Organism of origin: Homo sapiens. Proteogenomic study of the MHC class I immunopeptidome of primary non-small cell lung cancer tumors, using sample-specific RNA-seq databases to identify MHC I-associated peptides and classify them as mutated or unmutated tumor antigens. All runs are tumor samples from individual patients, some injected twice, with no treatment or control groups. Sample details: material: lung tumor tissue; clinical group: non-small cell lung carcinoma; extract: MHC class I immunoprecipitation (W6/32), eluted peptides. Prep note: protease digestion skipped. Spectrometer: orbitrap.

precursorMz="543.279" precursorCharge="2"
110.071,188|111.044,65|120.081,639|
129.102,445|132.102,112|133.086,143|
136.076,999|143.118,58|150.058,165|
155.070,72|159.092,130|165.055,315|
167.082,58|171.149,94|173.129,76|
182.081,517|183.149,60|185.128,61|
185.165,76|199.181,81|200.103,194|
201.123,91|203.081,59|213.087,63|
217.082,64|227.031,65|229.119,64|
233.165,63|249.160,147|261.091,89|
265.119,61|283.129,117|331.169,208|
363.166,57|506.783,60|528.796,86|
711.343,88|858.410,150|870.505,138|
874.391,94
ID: KLFDLGETY (0.90)
Molecular formula: C51H76N10O16 | Calculated monoisotopic mass: 1084.5441 Da | Matched intensity: 37% | Cleavages seen: 2 of 8 | Protein match: Sodium bicarbonate cotransporter 3 (SLC4A7, Q9Y6M7) | Neutral mass: 1084.543 Da
Peak assignments: 120.08 immonium F | 136.08 immonium Y | 182.08 y1 | 265.12 y2-H2O | 283.13 y2